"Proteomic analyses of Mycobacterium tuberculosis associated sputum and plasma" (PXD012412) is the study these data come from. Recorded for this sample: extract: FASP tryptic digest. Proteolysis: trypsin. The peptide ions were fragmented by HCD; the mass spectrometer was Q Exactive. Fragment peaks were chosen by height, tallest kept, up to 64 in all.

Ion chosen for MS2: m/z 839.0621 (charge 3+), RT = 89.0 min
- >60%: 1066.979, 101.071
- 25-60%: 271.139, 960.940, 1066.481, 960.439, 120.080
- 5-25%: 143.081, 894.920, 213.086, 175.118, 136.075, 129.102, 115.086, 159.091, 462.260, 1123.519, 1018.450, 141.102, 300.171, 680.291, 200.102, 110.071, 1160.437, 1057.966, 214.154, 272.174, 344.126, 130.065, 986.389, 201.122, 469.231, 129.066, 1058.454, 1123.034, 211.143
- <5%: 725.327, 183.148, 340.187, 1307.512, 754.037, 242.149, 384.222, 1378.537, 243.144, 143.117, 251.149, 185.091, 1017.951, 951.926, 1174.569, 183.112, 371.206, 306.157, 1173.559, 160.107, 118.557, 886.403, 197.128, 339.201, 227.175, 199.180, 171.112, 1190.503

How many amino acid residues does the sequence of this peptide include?
22 residues long.

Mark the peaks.
175.118	y1 +R
306.157	y2 +M
462.260	y3 +R
680.291	y5 +CD
725.327	y12 2+
894.920	y15 2+ +PLE
960.439	y16 2+ +M
1017.951	y17 2+ +D
1066.481	y18 2+ +P
1123.034	y19 2+ +L
143.081	b2 +AA
271.139	b3 +Q
384.222	b4 +L
1190.503	y10-NH3
886.403	y15-NH3 2+
951.926	y16-NH3 2+
1057.966	y18-NH3 2+
115.086	a2
243.144	a3
339.201	internal-QLP
340.187	internal-PLE
344.126	internal-PDM
469.231	internal-PLEE
101.071	immonium Q
960.940	y16 2+ isotope
1018.450	y17 2+ isotope
1066.979	y18 2+ isotope

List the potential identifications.
AAQLPDMPLEELGQQVDCDRMR
Match confidence: high, 99%